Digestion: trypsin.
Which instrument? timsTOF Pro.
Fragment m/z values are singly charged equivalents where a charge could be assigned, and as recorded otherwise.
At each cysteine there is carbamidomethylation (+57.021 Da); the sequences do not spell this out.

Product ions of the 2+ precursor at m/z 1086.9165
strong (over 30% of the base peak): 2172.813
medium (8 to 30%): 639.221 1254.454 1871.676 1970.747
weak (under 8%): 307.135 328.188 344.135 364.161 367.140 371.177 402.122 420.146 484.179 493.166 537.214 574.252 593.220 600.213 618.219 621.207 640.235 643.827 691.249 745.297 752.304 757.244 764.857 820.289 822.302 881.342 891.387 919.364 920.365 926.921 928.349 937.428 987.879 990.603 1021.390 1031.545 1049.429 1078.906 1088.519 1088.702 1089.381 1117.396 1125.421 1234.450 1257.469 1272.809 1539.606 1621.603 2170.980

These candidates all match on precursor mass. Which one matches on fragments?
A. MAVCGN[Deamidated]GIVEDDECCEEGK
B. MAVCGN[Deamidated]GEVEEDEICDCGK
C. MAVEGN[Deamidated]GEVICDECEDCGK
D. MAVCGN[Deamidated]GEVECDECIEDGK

B - MAVCGN[Deamidated]GEVEEDEICDCGK. Looking at matched b and y ions, we get 5 for A, 13 for B, 4 for C and 9 for D.

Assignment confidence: 0.95
Fragment ions: 364.161 = y_3 +CGK | 639.221 = y_5 +CD | 752.304 = y_6 +I | 881.342 = y_7 +E | 1125.421 = y_9 +ED | 1254.454 = y_10 +E | 1539.606 = y_13 +GEV | 1871.676 = y_16 +CGN[Deamidated] | 1970.747 = y_17 +V | 1021.390 = y_18^2 +A | 691.249 = b_7 | 820.289 = b_8 +E | 919.364 = b_9 +V | 621.207 = y_5-H2O | 2172.813 = precursor